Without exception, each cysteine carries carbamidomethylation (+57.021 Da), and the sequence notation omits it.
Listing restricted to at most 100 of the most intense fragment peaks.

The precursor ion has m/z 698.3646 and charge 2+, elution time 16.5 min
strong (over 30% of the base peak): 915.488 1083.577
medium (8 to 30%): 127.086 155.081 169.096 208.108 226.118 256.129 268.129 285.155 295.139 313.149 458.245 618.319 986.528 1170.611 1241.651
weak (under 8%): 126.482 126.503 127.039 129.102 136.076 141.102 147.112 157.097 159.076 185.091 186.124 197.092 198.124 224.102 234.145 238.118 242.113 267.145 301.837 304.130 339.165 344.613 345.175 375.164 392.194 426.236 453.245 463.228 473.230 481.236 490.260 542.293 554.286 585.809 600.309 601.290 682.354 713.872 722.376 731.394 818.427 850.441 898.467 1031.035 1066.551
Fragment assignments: 127.09 [a2] | 129.10 [y1-H2O] | 141.10 [internal PA-CO] | 147.11 [y1] | 155.08 [b2] | 157.10 [internal SP-CO] | 159.08 [internal AS] | 169.10 [internal PA] | 185.09 [internal SP] | 198.12 [a3] | 208.11 [b3-H2O] | 226.12 [b3] | 234.15 [y2] | 238.12 [internal PAS-H2O] | 256.13 [internal PAS] | 285.16 [a4] | 295.14 [b4-H2O] | 313.15 [b4] | 345.18 [y3-NH3] | 392.19 [b5-H2O] | 426.24 [internal PSIQ] | 453.25 [a6] | 458.25 [y8++] | 463.23 [b6-H2O] | 473.23 [y4-NH3] | 481.24 [b6] | 490.26 [y4] | 542.29 [y10++] | 585.81 [y11++] | 600.31 [y5-H2O] | 601.29 [y5-NH3] | 618.32 [y5] | 682.35 [internal PSIQQQ] | 731.39 [y6] | 818.43 [y7] | 898.47 [y8-NH3] | 915.49 [y8] | 986.53 [y9] | 1066.55 [y10-NH3] | 1083.58 [y10] | 1170.61 [y11] | 1241.65 [y12]
Candidates: {"GPASPAPSIQQQSK": "99%"}
Precursor mass error: -0.5 ppm
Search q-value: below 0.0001
From protein: MIF4G domain-containing protein (SMACR_02142, A0A8S8ZRA9)
Species: Sordaria macrospora
Order not fixed by the main ion series: G1-P2

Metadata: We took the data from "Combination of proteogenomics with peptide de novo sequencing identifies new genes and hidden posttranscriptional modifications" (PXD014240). Species of origin: Sordaria macrospora. Sample conditions: strain: R19027 (wild type); genotype: wild type; genome: PRJNA391581; material: mycelium; time: 7 days; medium: BMM liquid medium; method: trypsin digestion, pH 8. For digestion, trypsin was used.